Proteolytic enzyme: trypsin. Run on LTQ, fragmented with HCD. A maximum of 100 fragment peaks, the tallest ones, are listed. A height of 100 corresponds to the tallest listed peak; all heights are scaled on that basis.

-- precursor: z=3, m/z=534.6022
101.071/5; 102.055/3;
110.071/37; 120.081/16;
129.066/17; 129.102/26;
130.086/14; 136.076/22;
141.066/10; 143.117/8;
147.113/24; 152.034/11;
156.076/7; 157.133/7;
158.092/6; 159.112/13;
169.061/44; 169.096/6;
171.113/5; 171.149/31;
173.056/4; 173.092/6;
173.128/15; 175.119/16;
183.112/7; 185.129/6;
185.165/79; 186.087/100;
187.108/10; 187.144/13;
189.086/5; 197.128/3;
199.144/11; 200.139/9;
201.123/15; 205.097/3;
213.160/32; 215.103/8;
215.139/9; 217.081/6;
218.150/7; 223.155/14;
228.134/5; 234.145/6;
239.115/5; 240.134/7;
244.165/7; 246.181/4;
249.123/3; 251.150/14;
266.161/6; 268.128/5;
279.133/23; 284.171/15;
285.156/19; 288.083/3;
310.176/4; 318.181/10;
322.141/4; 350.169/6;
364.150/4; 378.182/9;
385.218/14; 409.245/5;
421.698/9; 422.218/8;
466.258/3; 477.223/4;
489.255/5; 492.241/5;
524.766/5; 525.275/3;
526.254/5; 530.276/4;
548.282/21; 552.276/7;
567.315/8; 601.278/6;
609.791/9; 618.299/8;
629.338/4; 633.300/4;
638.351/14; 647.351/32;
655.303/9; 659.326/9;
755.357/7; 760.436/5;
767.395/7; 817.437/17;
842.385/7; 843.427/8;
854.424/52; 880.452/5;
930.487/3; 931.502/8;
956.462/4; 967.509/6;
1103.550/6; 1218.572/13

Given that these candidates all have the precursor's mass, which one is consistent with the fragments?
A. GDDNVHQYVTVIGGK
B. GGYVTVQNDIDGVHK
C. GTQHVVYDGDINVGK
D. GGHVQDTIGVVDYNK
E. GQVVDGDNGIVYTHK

Answer: E
Matched b and y fragment ions: 3 for A, 2 for B, 1 for C, 1 for D and 15 for E.

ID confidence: very strong, 99%
Assignments:
* 101.07 = immonium Q
* 110.07 = immonium H
* 129.10 = y1-H2O+
* 130.09 = y1-NH3+
* 136.08 = immonium Y
* 147.11 = y1+
* 158.09 = a2+
* 169.06 = b2-NH3+
* 186.09 = b2+
* 266.16 = y2-H2O+
* 268.13 = b3-NH3+
* 284.17 = y2+
* 285.16 = b3+
* 288.08 = int DGD
* 385.22 = y3+
* 466.26 = y8++
* 530.28 = y4-H2O+
* 548.28 = y4+
* 552.28 = y10++
* 601.28 = y11-NH3++
* 609.79 = y11++
* 629.34 = y5-H2O+
* 647.35 = y5+
* 659.33 = y12++
* 760.44 = y6+
* 931.50 = y8+
* 1103.55 = y10+
* 1218.57 = y11+